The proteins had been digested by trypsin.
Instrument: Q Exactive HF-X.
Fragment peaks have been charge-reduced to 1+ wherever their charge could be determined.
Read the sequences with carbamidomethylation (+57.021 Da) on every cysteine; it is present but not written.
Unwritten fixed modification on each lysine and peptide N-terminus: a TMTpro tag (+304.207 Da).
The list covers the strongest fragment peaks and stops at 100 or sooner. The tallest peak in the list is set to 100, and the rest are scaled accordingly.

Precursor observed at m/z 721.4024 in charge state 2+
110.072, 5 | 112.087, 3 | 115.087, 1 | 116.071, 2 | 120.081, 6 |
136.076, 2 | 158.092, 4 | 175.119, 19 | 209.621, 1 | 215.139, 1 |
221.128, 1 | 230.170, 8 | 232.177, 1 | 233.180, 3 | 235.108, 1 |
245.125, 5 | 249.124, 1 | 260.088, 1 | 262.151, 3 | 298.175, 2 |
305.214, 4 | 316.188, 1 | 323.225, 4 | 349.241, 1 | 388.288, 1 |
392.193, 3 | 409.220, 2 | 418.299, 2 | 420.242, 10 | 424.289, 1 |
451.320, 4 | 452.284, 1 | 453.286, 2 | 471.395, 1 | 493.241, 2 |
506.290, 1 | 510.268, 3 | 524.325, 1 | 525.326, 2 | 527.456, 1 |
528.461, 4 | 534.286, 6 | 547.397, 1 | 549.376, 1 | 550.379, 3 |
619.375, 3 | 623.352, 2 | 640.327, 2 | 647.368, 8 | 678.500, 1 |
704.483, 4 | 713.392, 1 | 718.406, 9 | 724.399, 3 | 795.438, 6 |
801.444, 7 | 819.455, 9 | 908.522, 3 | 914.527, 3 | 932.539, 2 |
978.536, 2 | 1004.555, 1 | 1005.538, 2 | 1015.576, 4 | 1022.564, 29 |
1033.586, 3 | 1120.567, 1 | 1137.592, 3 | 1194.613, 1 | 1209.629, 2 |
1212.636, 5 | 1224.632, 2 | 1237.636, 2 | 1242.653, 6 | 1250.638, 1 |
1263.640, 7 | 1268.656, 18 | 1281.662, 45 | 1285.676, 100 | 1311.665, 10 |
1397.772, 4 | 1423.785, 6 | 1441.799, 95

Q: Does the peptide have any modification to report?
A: Modified: yes (deamidation on N1).

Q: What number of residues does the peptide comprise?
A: Residues: 10.

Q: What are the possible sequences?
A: N[+0.9840]NIATLTFSR, 99%

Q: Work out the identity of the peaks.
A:
112.087 immonium R-17
120.081 immonium F
158.092 y1-17
175.119 y1
245.125 y2-17
262.151 y2
298.175 TLT-18 internal
305.214 whole tag
316.188 TLT internal
392.193 y3-17
409.220 y3
420.242 b1
493.241 y4-17
506.290 a2
510.268 y4
534.286 b2
619.375 a3
623.352 y5
647.368 b3
718.406 b4
724.399 y6
795.438 y7
801.444 b5-18
819.455 b5
908.522 y8
914.527 b6-18
932.539 b6
1004.555 y9-18
1005.538 y9-17
1015.576 b7-18
1022.564 y9
1033.586 b7
1441.799 prec